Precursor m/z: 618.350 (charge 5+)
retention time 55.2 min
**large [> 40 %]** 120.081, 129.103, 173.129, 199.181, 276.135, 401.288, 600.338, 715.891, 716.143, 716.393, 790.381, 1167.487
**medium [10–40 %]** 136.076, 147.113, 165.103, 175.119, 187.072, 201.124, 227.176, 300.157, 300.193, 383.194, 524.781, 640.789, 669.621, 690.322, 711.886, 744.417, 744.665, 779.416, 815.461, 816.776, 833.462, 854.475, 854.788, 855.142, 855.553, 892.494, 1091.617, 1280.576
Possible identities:
1) LLGELLLDRHNFTIMTKYISKPENLK with an M+1 precursor [0.75]
2) LLGELLLDRHN[+0.9840]FTIMTKYISKPENLK [0.15]
Annotation for the leading candidate: imm. F (120.08), y1-H2O+ (129.10), imm. Y (136.08), y1+ (147.11), a2+ (199.18), b2+ (227.18), internal LGE (300.16), y5+ (600.34), y7+ (815.46), y20+++ (816.78), y14++ (833.46), y21+++ (854.48), y9+ (1091.62)

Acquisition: Taxonomy: Homo sapiens. The digesting enzyme was trypsin. The peptide ions were fragmented by HCD.